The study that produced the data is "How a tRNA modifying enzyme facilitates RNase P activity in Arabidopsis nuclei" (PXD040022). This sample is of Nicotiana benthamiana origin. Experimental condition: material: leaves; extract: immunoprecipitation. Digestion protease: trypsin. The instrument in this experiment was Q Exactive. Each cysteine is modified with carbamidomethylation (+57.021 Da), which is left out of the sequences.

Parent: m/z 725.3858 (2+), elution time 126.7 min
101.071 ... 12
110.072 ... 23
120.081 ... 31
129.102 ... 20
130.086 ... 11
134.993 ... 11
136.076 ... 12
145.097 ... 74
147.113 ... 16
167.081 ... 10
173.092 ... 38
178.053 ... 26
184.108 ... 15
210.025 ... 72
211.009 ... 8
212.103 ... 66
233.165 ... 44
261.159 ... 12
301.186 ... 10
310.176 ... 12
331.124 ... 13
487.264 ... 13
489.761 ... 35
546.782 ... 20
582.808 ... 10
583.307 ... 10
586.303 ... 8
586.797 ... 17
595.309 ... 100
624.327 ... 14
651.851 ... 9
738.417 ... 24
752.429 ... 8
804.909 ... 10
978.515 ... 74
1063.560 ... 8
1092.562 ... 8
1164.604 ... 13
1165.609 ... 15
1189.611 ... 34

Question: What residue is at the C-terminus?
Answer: The residue is lysine (K).

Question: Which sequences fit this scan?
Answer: FLPNPEKHWGPK
Est. probability: 0.99

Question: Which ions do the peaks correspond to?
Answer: H immonium 110.072; F immonium 120.081; y1-H2O+ 129.102; y1-NH3+ 130.086; y1+ 147.113; internal PN-CO 184.108; internal PN 212.103; a2+ 233.165; b2+ 261.159; y3+ 301.186; y4+ 487.264; y8++ 489.761; y9++ 546.782; y10-H2O++ 586.303; y10-NH3++ 586.797; y10++ 595.309; y5+ 624.327; y11++ 651.851; y8+ 978.515; y9+ 1092.562; y10+ 1189.611

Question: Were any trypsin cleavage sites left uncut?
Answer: 1 missed: after K7.

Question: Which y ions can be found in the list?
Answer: y1, y3, y4, y5, y8, y9, y10 and y11.